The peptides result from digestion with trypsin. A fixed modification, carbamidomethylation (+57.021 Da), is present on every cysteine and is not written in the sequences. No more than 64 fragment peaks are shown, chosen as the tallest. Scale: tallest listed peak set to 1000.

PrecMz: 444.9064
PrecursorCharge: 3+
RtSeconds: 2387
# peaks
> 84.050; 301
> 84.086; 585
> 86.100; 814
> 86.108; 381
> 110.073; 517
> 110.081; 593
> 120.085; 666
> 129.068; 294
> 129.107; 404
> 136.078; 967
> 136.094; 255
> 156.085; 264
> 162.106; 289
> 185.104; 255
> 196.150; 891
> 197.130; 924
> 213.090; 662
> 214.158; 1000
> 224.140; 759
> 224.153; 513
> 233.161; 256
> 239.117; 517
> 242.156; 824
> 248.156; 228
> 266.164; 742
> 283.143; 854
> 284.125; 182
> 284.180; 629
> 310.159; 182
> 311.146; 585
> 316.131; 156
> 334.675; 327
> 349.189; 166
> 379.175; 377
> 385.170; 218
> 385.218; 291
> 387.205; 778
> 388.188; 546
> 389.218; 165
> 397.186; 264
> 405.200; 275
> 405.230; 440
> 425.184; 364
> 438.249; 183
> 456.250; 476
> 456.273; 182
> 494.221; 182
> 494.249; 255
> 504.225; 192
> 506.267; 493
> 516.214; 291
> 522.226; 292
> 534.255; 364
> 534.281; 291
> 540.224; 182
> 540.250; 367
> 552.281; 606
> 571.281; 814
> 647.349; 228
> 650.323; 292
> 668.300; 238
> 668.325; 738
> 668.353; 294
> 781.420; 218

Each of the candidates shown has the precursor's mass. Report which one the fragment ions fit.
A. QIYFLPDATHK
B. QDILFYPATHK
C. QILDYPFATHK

Choose A, QIYFLPDATHK. Matches (b and y ions) = 10 for A, 3 for B and 4 for C.

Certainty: very high, 99%
Ion assignments: 214.158 a2 | 136.078 imm Y | 242.156 b2 | 571.281 y5 | 387.205 b3-H2O | 224.140 b2-H2O | 266.164 y2-H2O | 668.325 y6 | 284.180 y2 | 552.281 b4 | 388.188 b3-NH3 | 110.073 imm H | 456.250 y4 | 425.184 internal-DATH | 334.675 y6²⁺ | 522.226 internal-PDATH | 650.323 y6-H2O | 385.218 y3 | 534.281 b4-H2O | 405.200 b3 | 647.349 b5-H2O | 385.170 internal-PDAT | 781.420 y7 | 438.249 y4-H2O | 284.125 internal-PDA